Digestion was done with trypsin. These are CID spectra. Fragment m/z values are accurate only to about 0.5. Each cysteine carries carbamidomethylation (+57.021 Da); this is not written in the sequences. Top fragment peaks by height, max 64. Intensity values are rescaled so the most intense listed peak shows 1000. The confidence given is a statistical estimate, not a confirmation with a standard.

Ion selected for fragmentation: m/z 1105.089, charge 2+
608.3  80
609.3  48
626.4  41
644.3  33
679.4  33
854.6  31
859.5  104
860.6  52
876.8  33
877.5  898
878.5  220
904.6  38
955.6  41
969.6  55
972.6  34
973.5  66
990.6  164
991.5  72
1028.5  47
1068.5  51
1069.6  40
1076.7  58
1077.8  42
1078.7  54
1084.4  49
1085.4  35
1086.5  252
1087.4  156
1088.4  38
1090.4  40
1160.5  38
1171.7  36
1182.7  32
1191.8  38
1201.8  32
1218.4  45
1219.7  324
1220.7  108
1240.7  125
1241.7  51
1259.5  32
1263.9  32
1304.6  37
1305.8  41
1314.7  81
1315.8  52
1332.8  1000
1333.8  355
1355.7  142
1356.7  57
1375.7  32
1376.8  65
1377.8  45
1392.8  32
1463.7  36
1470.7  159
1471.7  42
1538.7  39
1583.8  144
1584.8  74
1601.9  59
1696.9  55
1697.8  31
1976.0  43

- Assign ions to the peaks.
  1332.8 -> b12, 877.5 -> y9, 1333.8 -> b12 13C, 1219.7 -> b11, 1086.5 -> y11-NH3, 878.5 -> y9 13C, 990.6 -> y10, 1470.7 -> y14, 1087.4 -> y11-NH3 13C, 1583.8 -> y15, 1355.7 -> y13, 1240.7 -> y12, 1220.7 -> b11 13C, 859.5 -> y9-H2O, 1314.7 -> b12-H2O, 991.5 -> y10 13C, 973.5 -> y10-NH3, 1601.9 -> b15, 1356.7 -> y13 13C, 1696.9 -> y16, 1078.7 -> a10, 860.6 -> y9-H2O 13C, 1241.7 -> y12 13C, 1976.0 -> b19, 1471.7 -> y14 13C, 626.4 -> b6, 972.6 -> y10-H2O, 679.4 -> y7, 1201.8 -> b11-H2O, 854.6 -> b8, 1697.8 -> y16 13C

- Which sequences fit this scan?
  #1 ASILQLLDDHLIPTASTGESK (0.99)

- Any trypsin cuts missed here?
  None were missed.

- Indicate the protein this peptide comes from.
  14-3-3-like protein (P52908), residues 101 to 121.

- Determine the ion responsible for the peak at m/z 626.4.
  The peak at m/z 626.4 is assigned to b6, which represents the first 6 residues (ASILQL), charge 1+.

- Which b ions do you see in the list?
  b6, b8, b11, b12, b15 and b19.